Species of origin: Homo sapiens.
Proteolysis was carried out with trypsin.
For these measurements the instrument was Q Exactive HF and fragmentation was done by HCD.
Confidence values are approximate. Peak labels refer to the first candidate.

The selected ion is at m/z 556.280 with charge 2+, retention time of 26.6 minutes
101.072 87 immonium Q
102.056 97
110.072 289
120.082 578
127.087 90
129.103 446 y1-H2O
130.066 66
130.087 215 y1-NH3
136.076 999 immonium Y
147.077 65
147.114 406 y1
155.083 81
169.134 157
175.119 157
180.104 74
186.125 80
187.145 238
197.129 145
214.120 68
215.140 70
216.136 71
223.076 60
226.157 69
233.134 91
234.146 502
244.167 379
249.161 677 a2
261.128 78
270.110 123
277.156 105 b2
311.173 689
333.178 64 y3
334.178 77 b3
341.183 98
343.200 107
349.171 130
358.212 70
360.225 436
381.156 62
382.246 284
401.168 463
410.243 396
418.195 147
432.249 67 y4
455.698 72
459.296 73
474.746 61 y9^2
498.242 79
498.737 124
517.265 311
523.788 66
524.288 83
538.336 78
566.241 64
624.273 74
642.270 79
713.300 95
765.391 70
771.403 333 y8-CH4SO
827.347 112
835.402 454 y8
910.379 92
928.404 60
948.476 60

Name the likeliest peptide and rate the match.
  YLGAM[Oxidation]QVADK: 99%

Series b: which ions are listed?
b2 and b3.

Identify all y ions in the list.
y1, y3, y4, y8 and y9.

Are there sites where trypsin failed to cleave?
The peptide contains none.